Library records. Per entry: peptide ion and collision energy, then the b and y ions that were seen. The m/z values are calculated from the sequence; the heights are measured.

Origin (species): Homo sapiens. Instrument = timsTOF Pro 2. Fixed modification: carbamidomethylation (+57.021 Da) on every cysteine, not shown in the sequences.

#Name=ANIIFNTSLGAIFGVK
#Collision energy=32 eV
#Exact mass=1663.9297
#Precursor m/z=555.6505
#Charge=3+
246.181   88 y2
299.171   216 b3
303.203   179 y3
402.753   126 y8 2+
412.255   71 b4
446.269   80 y9 2+
450.271   249 y4
559.324   100 b5
563.355   263 y5
627.348   116 y12 2+
634.392   189 y6
673.367   158 b6
691.414   1000 y7
774.414   106 b7
804.498   426 y8
861.446   60 b8
891.530   160 y9
992.578   128 y10
1031.552   102 b10
1106.620   148 y11
1253.689   41 y12
$$$$

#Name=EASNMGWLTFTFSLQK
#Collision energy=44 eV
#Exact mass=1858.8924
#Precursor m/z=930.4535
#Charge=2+
402.162   486 b4
475.287   559 y4
533.202   796 b5
590.224   316 b6
622.356   582 y5
723.404   480 y6
776.303   458 b7
870.472   294 y7
889.387   616 b8
971.520   633 y8
990.435   136 b9
1084.604   1000 y9
1238.551   299 b11
1270.683   107 y10
1327.704   299 y11
$$$$

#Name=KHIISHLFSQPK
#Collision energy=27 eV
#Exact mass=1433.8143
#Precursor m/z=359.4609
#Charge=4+
266.161   1000 b2
379.245   506 b3
459.256   405 y4
472.253   679 y8 2+
579.361   435 b5
606.325   530 y5
716.420   393 b6
719.409   637 y6
856.468   298 y7
943.500   310 y8
$$$$

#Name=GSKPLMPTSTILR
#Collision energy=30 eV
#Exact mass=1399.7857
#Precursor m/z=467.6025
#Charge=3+
288.203   793 y2
370.208   426 b4
394.237   923 y7 2+
401.287   361 y3
483.293   367 b5
502.335   663 y4
589.367   1000 y5
614.333   225 b6
672.389   266 y12 2+
690.414   947 y6
787.467   852 y7
812.433   237 b8
$$$$